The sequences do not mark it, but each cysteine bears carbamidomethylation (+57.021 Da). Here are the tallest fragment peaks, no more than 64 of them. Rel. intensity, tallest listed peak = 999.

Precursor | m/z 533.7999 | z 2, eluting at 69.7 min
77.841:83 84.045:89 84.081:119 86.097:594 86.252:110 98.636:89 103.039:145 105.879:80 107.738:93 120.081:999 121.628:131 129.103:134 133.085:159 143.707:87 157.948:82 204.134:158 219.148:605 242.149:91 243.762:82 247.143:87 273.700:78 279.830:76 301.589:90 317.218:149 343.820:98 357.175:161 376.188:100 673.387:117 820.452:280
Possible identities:
* VFFDIQIGK 0.99
Modifications: none; Formula: C52H79N11O13; Calculated mass: 1065.5859 Da; Precursor error: -0.6 ppm; Bond coverage: 4 of 8; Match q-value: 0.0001; Protein match: peptidylprolyl isomerase (ASPBRDRAFT_548344, A0A1L9ULU1); Residues: 10-18; Residues whose order the peaks leave open: V1-F2, D4-Q6, G8-K9
Peaks accounted for: {"84.045": "imm. Q-NH3", "84.081": "imm. K-NH3", "86.097": "imm. L/I", "120.081": "imm. F", "129.103": "y1-H2O", "204.134": "y2", "219.148": "a2", "242.149": "int(IQ)", "247.143": "b2", "317.218": "y3", "357.175": "int(DIQ)", "376.188": "int(FDI)", "673.387": "y6", "820.452": "y7"}

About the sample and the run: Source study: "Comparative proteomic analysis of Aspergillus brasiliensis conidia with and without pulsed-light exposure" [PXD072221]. The sample was taken from Aspergillus brasiliensis CBS 101740. Protein cleavage by trypsin. Instrument of acquisition: Q Exactive HF.